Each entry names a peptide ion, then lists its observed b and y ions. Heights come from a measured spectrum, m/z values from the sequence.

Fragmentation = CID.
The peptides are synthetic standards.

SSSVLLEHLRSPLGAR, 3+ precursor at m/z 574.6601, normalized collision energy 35
[175.071,3] b(2), [262.103,1] b(3), [300.677,2] y(6) 2+, [361.172,5] b(4), [378.727,8] y(7) 2+, [427.224,2] b(8) 2+, [435.269,9] y(8) 2+, [474.256,5] b(5), [483.766,2] b(9) 2+, [503.799,20] y(9) 2+,
[513.314,5] y(5), [561.817,11] b(10) 2+, [568.320,84] y(10) 2+, [587.340,1] b(6), [600.346,8] y(6), [605.333,22] b(11) 2+, [624.862,98] y(11) 2+, [681.404,100] y(12) 2+, [716.383,1] b(7), [730.938,53] y(13) 2+,
[738.912,2] b(14) 2+, [774.431,67] b(15) 2+, [817.970,7] y(15) 2+, [853.441,3] b(8), [966.525,3] b(9)

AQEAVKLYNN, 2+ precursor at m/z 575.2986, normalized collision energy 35
[200.103,26] b(2), [247.104,17] y(2), [314.177,2] b(6) 2+, [326.177,2] y(5) 2+, [329.146,21] b(3), [370.719,3] b(7) 2+, [375.711,4] y(6) 2+, [400.183,18] b(4), [410.167,18] y(3), [411.229,8] y(7) 2+,
[452.250,9] b(8) 2+, [475.751,8] y(8) 2+, [499.251,57] b(5), [509.272,28] b(9) 2+, [523.251,27] y(4), [539.780,17] y(9) 2+, [627.346,13] b(6), [651.346,86] y(5), [740.430,21] b(7), [750.414,43] y(6),
[821.452,54] y(7), [903.493,57] b(8), [950.494,100] y(8), [1017.536,22] b(9)

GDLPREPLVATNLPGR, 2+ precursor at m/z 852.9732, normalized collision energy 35
[661.881,1] y(12) 2+, [668.336,1] b(6), [710.407,4] y(13) 2+, [728.405,2] y(7), [766.949,100] y(14) 2+, [1037.610,6] y(10), [1166.653,3] y(11), [1376.753,2] b(13)

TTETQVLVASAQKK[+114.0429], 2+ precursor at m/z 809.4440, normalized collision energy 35
[261.156,11] y(1), [332.145,2] b(3), [389.251,17] y(2), [423.246,1] y(7) 2+, [433.193,6] b(4), [479.788,1] y(8) 2+, [517.309,11] y(3), [561.251,9] b(5), [588.346,24] y(4), [593.351,1] y(10) 2+,
[643.875,15] y(11) 2+, [660.320,14] b(6), [675.378,74] y(5), [708.396,14] y(12) 2+, [746.416,100] y(6), [758.920,4] y(13) 2+, [773.404,22] b(7), [845.484,60] y(7), [872.472,19] b(8), [943.509,18] b(9),
[958.568,56] y(8), [1030.542,7] b(10), [1057.636,20] y(9), [1101.579,4] b(11), [1185.695,6] y(10), [1229.637,5] b(12), [1286.743,5] y(11), [1357.732,5] b(13)

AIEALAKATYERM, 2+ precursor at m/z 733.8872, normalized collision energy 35
[306.159,5] y(2), [314.171,9] b(3), [384.734,1] b(8) 2+, [385.208,21] b(4), [385.679,4] y(6) 2+, [435.202,13] y(3), [449.726,3] y(7) 2+, [485.245,3] y(8) 2+, [498.292,10] b(5), [516.790,4] b(10) 2+,
[541.787,5] y(9) 2+, [569.329,13] b(6), [577.305,29] y(10) 2+, [581.311,3] b(11) 2+, [598.265,22] y(4), [641.827,19] y(11) 2+, [659.362,21] b(12) 2+, [697.424,6] b(7), [698.369,6] y(12) 2+, [699.313,35] y(5),
[768.461,12] b(8), [770.350,100] y(6), [869.509,5] b(9), [898.445,68] y(7), [969.482,100] y(8), [1032.572,3] b(10), [1082.566,19] y(9), [1153.603,10] y(10), [1161.615,3] b(11), [1282.646,8] y(11)